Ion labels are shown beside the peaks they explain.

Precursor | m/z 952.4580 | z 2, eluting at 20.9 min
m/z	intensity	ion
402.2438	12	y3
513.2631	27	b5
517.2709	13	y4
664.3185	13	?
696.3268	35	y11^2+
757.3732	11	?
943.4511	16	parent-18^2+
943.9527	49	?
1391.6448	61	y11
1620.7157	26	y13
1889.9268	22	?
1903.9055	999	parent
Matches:
- GLINDPFMNHTFDINR: 90%
Chemical formula: C84H126N24O25S; Monoisotopic mass: 1902.9047 Da; Bonds covered: 4 of 15; Protein: Phospho-2-dehydro-3-deoxyheptonate aldolase (Amuc_0744, B2UQ45); Species: Akkermansia muciniphila; Precursor neutral mass: 1902.901 Da; Stretches of unproven order: G1-I3, N4-D5, P6-F12, I14-R16

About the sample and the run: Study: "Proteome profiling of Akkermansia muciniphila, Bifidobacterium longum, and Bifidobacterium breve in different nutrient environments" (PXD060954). The biological material was derived from Akkermansia muciniphila ATCC BAA-835. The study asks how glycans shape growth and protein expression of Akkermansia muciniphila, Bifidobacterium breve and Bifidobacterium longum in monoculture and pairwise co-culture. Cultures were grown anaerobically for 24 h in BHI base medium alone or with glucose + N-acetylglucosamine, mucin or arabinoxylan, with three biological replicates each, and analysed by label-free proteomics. The sample: strain: ATCC BAA-835; treatment: monoculture; medium: BHI base medium; material: cell pellet; time: 24 h. Digest: trypsin. Mass spectrometer used: timsTOF Pro.